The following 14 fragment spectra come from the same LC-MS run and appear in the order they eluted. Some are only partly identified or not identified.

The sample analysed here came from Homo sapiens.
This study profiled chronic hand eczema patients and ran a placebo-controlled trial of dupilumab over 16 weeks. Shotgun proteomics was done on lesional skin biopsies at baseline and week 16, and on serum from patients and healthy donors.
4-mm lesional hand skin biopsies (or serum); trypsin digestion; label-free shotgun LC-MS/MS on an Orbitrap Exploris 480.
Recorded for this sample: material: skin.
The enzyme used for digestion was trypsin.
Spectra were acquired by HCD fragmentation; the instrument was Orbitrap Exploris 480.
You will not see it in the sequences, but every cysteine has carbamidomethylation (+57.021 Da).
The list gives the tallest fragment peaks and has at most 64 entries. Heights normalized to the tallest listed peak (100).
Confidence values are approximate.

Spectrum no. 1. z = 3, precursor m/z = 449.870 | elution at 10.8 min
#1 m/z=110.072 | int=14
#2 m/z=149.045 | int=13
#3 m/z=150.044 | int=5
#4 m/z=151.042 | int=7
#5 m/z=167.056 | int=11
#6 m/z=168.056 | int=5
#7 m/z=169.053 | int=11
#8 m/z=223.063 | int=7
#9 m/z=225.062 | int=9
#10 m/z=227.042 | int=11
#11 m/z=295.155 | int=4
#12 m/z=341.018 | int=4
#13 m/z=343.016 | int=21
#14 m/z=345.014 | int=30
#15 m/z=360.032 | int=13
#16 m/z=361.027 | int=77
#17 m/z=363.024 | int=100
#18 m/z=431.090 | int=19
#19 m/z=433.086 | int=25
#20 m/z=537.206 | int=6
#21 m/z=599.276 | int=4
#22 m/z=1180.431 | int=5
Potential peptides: unassigned

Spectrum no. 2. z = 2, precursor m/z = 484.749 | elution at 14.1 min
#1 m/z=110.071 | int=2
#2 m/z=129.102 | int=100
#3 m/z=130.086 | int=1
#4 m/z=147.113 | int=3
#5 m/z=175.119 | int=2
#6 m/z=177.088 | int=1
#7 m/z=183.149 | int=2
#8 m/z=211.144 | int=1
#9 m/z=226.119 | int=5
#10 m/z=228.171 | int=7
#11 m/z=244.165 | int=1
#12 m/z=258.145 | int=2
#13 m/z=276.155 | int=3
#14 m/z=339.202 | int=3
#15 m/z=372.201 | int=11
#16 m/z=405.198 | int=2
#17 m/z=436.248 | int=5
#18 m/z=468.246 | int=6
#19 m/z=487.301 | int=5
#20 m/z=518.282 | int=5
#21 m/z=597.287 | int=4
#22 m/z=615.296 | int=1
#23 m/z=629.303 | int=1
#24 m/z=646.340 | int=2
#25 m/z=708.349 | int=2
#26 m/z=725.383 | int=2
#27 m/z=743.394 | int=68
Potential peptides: none found

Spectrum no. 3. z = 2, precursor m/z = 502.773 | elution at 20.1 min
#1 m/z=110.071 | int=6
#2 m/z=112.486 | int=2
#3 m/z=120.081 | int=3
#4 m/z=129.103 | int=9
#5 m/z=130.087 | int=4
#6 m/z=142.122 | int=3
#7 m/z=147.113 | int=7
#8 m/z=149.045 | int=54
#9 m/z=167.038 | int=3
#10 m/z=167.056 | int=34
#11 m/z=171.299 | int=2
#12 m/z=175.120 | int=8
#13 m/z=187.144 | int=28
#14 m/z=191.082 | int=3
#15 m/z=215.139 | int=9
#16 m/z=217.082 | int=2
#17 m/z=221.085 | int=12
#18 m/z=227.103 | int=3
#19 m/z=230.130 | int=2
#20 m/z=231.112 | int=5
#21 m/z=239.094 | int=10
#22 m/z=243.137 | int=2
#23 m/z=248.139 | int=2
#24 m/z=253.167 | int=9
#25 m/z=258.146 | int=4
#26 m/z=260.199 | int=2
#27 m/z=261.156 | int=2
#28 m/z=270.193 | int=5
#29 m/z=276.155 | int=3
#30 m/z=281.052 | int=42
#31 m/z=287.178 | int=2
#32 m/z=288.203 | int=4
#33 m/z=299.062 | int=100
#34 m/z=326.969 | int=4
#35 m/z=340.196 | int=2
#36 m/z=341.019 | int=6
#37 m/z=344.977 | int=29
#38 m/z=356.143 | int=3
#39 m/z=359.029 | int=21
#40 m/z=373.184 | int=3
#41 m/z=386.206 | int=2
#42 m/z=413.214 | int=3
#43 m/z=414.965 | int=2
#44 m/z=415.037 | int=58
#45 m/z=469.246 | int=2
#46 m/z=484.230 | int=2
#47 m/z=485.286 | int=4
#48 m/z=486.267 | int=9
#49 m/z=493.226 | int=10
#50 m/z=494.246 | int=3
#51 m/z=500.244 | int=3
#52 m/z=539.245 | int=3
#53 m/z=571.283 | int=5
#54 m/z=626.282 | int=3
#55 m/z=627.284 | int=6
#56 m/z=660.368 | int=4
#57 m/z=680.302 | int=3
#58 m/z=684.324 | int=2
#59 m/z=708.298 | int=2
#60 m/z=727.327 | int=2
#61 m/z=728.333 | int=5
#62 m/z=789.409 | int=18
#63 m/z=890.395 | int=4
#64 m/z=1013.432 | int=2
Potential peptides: not identified

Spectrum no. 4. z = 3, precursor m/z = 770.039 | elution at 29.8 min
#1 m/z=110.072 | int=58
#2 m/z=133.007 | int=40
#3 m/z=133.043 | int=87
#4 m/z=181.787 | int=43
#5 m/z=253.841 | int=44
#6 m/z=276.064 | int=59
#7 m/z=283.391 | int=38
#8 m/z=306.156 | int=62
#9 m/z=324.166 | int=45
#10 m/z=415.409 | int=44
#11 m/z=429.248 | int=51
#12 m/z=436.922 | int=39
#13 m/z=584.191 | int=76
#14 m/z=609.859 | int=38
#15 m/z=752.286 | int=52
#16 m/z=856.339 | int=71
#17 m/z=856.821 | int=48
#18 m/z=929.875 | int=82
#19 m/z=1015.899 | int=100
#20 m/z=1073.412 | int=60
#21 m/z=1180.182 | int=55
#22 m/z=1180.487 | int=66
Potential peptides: no reliable match

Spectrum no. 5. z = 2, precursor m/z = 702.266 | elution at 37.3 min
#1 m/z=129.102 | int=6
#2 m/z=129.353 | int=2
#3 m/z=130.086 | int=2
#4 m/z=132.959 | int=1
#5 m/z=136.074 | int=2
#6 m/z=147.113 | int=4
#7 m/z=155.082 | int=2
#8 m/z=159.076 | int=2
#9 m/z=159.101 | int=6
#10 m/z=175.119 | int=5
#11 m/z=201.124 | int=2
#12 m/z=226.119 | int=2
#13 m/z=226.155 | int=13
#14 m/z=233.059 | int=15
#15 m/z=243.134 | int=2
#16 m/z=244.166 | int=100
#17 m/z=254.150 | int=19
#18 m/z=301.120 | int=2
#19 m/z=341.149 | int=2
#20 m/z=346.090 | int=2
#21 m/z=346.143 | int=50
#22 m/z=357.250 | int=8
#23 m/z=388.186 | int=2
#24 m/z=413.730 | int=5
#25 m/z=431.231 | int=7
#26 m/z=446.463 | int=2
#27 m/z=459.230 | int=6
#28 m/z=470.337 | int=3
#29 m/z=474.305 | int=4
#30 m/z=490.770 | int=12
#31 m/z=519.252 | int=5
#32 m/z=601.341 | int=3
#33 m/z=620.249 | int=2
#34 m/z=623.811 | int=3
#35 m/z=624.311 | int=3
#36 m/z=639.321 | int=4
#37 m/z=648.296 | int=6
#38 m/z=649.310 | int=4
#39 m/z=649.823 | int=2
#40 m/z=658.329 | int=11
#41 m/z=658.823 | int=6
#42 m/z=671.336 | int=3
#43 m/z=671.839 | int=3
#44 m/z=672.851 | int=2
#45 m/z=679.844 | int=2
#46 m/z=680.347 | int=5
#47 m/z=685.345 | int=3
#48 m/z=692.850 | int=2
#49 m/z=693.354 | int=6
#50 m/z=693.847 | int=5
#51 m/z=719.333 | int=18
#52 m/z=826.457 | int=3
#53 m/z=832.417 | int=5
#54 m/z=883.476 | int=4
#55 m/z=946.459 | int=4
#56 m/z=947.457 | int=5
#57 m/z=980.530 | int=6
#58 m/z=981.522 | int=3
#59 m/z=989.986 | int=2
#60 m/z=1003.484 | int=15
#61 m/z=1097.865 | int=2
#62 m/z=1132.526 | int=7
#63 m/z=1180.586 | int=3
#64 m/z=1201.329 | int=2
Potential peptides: no reliable match
Seems to contain ions of: ASLEGNLAETENR/2 at m/z 702.34, with b_2 159.076, y_1 175.119, y_4 519.252, y_5 648.296, y_6 719.333, y_7 832.417, y_8 946.459, y_9 1003.484, y_10 1132.526

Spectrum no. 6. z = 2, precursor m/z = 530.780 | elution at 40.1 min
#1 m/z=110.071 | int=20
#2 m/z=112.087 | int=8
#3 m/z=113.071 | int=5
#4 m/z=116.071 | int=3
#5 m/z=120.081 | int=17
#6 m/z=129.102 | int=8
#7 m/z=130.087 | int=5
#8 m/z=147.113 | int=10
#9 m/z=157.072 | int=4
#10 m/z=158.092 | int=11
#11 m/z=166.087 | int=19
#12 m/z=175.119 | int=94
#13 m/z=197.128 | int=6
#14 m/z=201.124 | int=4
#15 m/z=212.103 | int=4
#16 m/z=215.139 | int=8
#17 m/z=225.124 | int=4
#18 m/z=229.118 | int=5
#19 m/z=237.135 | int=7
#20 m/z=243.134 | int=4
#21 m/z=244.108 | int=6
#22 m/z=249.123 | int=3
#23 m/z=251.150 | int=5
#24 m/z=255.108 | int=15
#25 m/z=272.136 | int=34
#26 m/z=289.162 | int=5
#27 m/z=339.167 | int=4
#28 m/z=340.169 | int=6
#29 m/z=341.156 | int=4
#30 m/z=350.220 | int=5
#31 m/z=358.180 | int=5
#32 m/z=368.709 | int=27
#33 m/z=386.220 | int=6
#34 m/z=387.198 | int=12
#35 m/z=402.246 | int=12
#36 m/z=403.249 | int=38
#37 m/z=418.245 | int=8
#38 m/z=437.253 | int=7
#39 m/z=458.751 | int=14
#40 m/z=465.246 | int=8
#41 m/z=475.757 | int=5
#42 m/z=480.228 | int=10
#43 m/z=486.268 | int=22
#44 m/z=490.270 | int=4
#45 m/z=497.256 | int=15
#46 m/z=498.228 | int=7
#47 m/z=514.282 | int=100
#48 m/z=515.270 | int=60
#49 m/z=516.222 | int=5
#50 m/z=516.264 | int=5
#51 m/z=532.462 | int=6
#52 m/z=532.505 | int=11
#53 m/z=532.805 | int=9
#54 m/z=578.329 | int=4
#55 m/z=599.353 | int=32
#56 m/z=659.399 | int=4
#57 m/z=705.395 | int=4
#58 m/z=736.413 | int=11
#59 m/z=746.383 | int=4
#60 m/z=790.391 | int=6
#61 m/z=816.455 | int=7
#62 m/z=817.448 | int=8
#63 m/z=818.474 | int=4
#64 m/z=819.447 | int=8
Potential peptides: none found

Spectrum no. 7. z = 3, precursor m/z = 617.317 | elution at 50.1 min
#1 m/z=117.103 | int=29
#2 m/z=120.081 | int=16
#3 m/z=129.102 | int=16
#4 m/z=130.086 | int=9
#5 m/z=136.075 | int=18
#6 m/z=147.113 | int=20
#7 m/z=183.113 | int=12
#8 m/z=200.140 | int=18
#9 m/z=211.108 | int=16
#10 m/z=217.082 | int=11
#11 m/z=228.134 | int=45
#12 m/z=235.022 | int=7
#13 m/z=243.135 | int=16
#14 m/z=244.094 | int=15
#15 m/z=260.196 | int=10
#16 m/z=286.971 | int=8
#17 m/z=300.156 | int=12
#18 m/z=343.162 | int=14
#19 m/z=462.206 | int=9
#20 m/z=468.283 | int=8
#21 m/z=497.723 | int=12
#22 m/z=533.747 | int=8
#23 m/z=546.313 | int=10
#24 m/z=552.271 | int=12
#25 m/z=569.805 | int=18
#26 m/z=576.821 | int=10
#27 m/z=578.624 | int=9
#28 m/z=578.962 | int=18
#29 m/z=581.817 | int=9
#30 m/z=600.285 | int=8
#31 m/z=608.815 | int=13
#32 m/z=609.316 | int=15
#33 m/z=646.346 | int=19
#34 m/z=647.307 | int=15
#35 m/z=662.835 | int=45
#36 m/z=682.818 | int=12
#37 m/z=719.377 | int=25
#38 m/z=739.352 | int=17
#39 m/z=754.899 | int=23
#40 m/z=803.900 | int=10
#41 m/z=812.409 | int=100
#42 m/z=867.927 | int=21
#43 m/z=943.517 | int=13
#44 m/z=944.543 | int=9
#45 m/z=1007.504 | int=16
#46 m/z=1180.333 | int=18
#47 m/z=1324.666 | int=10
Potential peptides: unidentified

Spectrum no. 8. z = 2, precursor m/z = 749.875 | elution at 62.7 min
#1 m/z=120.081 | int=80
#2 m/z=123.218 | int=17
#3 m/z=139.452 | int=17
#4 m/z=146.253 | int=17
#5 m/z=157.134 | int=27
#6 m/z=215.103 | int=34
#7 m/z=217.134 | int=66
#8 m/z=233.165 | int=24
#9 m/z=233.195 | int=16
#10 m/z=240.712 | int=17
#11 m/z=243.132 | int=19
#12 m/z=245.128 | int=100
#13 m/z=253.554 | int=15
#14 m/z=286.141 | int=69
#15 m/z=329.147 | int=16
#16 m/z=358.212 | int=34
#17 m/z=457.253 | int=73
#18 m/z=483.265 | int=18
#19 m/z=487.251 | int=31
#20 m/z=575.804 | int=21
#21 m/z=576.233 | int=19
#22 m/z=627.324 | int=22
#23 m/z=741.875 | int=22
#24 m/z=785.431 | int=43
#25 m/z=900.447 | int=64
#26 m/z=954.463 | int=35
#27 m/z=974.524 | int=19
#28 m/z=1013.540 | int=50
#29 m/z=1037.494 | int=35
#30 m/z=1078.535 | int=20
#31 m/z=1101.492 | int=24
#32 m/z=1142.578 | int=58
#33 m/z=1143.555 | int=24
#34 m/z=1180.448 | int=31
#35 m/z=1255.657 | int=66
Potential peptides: no reliable match
Seems to contain ions of: PFLELDTNLPANR/2 at m/z 750.40, with b_2 245.128, b_3 358.212, y_4 457.253, b_4 487.251, y_7 785.431, y_9 1013.540, y_10 1142.578, y_11 1255.657

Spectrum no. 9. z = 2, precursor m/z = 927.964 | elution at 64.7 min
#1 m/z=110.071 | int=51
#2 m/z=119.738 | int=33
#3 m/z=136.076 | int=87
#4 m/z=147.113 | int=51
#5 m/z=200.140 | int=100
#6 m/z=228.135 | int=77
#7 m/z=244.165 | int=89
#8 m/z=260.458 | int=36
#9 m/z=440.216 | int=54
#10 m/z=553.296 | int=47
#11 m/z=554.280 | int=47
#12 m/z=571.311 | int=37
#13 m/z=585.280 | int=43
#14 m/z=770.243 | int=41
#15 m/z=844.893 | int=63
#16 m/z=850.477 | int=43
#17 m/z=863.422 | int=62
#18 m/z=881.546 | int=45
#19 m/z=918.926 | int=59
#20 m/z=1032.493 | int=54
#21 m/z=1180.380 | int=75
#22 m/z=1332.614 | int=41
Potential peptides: no peptide assigned

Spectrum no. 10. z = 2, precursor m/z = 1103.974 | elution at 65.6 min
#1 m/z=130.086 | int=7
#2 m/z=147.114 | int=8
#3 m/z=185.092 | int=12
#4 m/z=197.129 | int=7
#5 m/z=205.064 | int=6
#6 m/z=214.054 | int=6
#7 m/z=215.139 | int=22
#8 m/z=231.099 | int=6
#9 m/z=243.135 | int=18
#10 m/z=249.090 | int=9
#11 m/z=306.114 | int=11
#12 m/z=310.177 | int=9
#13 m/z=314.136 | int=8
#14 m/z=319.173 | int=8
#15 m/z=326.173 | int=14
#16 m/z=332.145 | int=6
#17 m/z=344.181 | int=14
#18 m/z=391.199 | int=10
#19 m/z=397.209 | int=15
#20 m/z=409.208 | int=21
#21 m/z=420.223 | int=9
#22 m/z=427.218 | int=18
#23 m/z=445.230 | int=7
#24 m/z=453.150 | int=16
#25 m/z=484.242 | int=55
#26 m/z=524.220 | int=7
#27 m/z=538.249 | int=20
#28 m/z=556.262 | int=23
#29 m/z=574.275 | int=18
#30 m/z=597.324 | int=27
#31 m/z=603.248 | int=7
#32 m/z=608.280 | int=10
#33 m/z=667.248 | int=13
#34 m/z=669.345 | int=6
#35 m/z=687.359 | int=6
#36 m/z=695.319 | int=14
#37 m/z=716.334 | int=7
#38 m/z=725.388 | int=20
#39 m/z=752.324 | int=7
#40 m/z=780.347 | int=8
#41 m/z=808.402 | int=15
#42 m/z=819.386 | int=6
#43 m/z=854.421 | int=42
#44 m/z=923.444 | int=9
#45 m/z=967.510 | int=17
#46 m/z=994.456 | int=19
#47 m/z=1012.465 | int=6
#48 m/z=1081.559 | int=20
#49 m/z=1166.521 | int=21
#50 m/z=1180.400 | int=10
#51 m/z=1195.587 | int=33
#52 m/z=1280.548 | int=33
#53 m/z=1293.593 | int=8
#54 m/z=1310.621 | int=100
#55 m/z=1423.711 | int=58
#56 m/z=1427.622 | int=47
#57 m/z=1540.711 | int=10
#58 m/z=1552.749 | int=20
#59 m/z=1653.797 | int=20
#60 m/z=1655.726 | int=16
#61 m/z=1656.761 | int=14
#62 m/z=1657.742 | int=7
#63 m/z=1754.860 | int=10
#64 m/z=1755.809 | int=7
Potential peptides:
#1 TM[Oxidation]GM[Oxidation]VDIFNGDADLSGMTGSR	0.99
What each peak is:
  319.173 y_3
  420.223 y_4
  608.280 y_6
  695.319 y_7
  808.402 y_8
  994.456 y_10
  1166.521 y_12
  1280.548 y_13
  1427.622 y_14
  1540.711 y_15
  1655.726 y_16
  249.090 b_2
  306.114 b_3
  453.150 b_4
  667.248 b_6
  185.092 b_2-CH4SO
  603.248 b_6-CH4SO
  716.334 b_7-CH4SO

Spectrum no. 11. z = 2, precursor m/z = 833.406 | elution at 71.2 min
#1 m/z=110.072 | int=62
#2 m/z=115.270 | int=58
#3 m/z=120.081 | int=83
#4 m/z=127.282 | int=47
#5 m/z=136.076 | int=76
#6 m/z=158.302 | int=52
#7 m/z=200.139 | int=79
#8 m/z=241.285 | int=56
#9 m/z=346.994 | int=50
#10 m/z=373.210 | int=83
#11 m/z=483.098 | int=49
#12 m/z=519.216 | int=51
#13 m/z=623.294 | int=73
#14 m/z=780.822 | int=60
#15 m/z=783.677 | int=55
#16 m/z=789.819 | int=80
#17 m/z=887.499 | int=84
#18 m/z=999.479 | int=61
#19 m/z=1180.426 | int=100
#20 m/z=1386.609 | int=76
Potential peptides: no reliable match

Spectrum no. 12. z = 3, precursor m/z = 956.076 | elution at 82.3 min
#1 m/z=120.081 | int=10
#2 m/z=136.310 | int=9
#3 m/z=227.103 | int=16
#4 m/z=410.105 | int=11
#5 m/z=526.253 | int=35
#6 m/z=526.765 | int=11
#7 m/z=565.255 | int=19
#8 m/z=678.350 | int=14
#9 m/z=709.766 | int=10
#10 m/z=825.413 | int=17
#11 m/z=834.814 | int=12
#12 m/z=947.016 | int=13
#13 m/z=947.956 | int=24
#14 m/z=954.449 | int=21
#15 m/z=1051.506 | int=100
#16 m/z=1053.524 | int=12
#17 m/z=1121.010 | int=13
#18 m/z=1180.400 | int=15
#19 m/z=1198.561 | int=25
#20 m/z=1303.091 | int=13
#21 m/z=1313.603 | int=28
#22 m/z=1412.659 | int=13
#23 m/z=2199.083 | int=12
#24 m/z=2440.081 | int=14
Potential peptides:
#1 DM[Oxidation]M[Oxidation]SEIDRDGNGTVDFPEFLGMMAR	0.90
What each peak is:
  565.255 y_5
  678.350 y_6
  825.413 y_7
  954.449 y_8
  1051.506 y_9
  526.253 y_9²⁺
  1198.561 y_10
  1313.603 y_11
  1412.659 y_12
  1121.010 y_20²⁺
  410.105 b_3
  834.814 b_15²⁺
  2440.081 y_22-NH3
  227.103 int PE
  120.081 immonium F

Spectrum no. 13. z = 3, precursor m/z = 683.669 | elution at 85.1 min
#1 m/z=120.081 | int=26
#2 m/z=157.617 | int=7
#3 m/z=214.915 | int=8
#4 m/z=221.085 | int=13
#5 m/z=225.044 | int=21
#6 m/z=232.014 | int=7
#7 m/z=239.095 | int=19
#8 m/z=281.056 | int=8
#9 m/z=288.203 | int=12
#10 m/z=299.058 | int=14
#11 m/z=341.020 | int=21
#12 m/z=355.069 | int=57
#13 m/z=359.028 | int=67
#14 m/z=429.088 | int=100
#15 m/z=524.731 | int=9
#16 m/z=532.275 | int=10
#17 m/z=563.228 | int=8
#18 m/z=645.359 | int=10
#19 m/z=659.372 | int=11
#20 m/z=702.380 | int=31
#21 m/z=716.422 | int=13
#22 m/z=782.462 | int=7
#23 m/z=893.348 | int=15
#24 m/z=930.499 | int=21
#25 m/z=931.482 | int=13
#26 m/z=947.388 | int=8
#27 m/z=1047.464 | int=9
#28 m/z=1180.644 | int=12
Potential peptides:
#1 TM[Oxidation]WQSQDLLDLGLEDLR	0.90
What each peak is:
  288.203 y_2
  532.275 y_4
  645.359 y_5
  702.380 y_6
  930.499 y_8
  563.228 b_4
  893.348 b_7

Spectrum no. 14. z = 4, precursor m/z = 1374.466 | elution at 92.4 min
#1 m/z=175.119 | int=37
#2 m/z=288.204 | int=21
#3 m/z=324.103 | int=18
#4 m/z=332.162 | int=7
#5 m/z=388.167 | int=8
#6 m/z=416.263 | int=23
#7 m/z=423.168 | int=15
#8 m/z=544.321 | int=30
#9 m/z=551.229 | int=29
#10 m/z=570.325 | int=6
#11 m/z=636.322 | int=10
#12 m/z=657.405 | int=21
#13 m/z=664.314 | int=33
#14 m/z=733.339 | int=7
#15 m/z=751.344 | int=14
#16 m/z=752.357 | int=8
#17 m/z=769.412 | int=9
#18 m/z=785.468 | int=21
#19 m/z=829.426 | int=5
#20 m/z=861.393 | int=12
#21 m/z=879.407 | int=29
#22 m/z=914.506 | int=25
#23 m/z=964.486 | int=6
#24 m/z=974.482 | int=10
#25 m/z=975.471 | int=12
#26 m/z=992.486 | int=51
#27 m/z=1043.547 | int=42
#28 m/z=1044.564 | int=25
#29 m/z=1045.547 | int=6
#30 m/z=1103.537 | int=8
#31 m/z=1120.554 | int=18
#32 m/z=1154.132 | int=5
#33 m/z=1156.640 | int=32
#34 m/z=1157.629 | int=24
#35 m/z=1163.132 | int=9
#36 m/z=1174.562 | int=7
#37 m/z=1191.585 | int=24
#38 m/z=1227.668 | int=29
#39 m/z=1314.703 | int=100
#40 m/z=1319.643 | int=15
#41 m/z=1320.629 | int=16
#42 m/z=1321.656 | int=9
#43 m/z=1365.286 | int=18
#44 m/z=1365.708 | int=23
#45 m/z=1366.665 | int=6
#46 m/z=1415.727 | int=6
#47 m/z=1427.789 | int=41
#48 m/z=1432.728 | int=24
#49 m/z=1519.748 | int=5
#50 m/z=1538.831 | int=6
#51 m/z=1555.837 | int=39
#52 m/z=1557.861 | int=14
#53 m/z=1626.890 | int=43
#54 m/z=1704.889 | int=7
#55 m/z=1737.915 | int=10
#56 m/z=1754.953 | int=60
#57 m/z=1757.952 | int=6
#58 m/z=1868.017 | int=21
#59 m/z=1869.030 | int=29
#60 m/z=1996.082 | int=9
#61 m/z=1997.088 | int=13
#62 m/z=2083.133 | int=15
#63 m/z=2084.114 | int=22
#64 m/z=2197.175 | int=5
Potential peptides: unidentified
Seems to contain ions of: YCVQLSQIQAQISALEEQLQQIR/2 at m/z 1373.71, with y_1 175.119, y_2 288.204, b_2 324.103, y_3 416.263, b_3 423.168, y_4 544.321, b_4 551.229, y_5 657.405, b_5 664.314, b_6 751.344, y_6 785.468, b_7 879.407, y_7 914.506, b_8 992.486, y_8 1043.547, y_9 1156.640, b_10 1191.585, y_10 1227.668, y_11 1314.703, b_11 1319.643, y_12 1427.789, b_12 1432.728, b_13 1519.748, y_13 1555.837, y_14 1626.890, y_16 1868.017, y_17 1996.082